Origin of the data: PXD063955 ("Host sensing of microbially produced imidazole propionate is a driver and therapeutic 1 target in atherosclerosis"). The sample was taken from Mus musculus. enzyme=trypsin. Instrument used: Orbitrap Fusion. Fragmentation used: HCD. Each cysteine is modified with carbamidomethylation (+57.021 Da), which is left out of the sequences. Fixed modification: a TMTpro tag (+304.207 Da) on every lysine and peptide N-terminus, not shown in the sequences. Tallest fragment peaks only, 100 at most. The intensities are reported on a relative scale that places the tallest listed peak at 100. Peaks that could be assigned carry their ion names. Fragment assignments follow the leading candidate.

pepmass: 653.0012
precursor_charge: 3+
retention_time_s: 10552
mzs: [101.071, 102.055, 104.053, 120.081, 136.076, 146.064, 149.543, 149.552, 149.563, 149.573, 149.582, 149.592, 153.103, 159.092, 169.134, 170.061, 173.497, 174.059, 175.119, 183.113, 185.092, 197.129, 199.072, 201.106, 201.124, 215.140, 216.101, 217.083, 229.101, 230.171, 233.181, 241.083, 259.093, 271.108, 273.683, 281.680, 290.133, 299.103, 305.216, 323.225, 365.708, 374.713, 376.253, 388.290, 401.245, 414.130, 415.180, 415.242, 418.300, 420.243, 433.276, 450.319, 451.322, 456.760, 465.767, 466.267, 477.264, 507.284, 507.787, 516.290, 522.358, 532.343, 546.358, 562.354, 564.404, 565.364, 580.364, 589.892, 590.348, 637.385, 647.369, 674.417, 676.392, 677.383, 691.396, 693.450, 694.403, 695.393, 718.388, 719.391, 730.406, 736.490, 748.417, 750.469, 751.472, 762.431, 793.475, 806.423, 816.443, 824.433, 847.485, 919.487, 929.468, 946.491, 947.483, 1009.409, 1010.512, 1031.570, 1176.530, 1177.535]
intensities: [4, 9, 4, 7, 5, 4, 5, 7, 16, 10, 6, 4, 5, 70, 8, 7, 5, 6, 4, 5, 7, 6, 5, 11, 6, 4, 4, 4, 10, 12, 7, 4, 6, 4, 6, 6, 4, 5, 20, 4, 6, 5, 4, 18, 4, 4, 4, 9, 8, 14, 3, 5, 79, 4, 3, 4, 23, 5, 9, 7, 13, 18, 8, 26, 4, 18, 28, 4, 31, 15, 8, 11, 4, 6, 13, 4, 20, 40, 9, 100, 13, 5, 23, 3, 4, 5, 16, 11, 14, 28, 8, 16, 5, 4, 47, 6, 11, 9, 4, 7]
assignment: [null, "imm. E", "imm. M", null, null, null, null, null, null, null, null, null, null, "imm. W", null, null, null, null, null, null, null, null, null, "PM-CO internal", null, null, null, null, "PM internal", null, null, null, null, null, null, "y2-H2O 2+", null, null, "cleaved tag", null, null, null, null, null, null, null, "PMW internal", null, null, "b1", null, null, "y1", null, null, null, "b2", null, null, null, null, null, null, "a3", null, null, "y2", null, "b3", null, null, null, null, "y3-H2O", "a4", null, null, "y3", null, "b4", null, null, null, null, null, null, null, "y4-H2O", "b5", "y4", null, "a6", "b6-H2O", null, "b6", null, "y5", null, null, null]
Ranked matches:
1. DGIEPMWEDEK (99%)
Modifications: only the fixed ones | Formula: C74[13C]14H135N15[15N]4O28S | Calculated mass: 1955.9796 Da | Share of listed intensity explained: 54% | Backbone bonds with an ion: 10 of 10 | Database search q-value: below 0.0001 | From protein: Eukaryotic translation initiation factor 4E (Eif4e, P63073) | Location: 96-106 | Species: Mus musculus | Measured neutral mass: 1955.982 Da | Order taken from the database: none